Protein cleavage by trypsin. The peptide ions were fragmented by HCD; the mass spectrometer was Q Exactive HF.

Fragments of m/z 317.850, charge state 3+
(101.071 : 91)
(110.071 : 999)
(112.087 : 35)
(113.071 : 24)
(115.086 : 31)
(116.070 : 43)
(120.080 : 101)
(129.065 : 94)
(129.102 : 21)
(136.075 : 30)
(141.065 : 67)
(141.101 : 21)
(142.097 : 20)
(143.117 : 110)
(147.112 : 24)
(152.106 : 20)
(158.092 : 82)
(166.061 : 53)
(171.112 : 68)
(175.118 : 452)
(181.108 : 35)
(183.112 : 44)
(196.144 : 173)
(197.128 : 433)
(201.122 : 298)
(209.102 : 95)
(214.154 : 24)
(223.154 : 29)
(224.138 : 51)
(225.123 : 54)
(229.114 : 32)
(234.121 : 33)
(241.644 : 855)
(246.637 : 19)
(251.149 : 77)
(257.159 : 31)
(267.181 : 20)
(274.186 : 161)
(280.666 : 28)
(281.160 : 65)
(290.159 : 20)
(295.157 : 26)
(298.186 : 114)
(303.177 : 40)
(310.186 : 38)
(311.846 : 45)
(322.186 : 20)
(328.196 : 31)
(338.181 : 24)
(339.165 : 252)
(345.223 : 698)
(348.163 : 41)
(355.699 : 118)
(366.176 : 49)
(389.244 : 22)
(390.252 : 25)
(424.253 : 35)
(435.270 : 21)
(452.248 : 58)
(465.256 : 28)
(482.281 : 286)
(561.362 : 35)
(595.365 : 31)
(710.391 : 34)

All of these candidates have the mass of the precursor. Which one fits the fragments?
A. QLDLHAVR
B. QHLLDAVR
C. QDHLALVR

QLDLHAVR, choice A.

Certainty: 99%
Peak identities: a1 = 101.071; immonium H = 110.071; immonium R-NH3 = 112.087; internal-AV-CO = 143.117; y1-NH3 = 158.092; internal-AV = 171.112; y1 = 175.118; internal-HA-CO = 181.108; internal-HA = 209.102; a2 = 214.154; internal-LH-CO = 223.154; b2-H2O = 224.138; b2-NH3 = 225.123; y4²⁺ = 241.644; internal-LH = 251.149; y2-NH3 = 257.159; y2 = 274.186; b5-H2O²⁺ = 295.157; y5²⁺ = 298.186; parent-H2O³⁺ = 311.846; internal-LHA = 322.186; y3-NH3 = 328.196; b3-H2O = 339.165; y3 = 345.223; y6²⁺ = 355.699; internal-DLH = 366.176; b4-H2O = 452.248; y4-NH3 = 465.256; y4 = 482.281; y5 = 595.365; y6 = 710.391